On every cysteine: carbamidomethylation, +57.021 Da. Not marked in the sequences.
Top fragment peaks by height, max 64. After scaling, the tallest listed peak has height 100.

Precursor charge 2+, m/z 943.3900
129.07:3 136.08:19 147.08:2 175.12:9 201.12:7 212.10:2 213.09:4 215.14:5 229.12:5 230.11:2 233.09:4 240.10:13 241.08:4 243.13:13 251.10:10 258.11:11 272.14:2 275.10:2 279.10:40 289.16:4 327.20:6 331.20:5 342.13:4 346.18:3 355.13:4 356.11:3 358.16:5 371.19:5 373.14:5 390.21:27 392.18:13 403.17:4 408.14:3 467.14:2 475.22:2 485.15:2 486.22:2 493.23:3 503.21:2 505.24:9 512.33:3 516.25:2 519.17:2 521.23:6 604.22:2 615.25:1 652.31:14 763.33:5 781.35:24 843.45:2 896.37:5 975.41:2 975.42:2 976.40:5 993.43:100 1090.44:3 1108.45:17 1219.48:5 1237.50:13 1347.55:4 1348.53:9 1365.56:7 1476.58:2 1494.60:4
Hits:
- YDLEQEDPDEFDTNR - 99%
PTMs: none
Calculated monoisotopic mass: 1884.7650 Da
Explained intensity: 89%
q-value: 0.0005
Neutral mass: 1884.765 Da
Explained peaks: 136.08 is Y immonium, 175.12 is y1, 201.12 is int DL-CO, 213.09 is int DP, 215.14 is int LE-CO, 229.12 is int DL, 230.11 is int EQ-CO, 240.10 is int EQ-H2O, 243.13 is int LE, 251.10 is a2, 258.11 is int EQ, 272.14 is y2-NH3, 279.10 is b2, 289.16 is y2, 342.13 is int EDP, 355.13 is int QED-H2O, 358.16 is int DLE, 371.19 is int LEQ, 373.14 is int QED, 390.21 is y3, 392.18 is b3, 486.22 is int DLEQ, 493.23 is a4, 503.21 is b4-H2O, 505.24 is y4, 521.23 is b4, 604.22 is int PDEFD, 652.31 is y5, 763.33 is y6-H2O, 781.35 is y6, 896.37 is y7, 975.42 is y8-H2O, 976.40 is y8-NH3, 993.43 is y8, 1090.44 is y9-H2O, 1108.45 is y9, 1219.48 is y10-H2O, 1237.50 is y10, 1347.55 is y11-H2O, 1348.53 is y11-NH3, 1365.56 is y11, 1476.58 is y12-H2O, 1494.60 is y12

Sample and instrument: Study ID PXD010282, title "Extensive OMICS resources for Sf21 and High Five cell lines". The study covers Spodoptera frugiperda and Trichoplusia ni. Conditions of this sample: strain: Sf21; material: cells; extract: tryptic peptides, high pH reversed-phase prefractionated; method: MaxQuant Andromeda peak list, HCD FTMS. Proteins were subjected to digestion with trypsin. Fragments with a clear isotope pattern were recalculated as singly charged ions.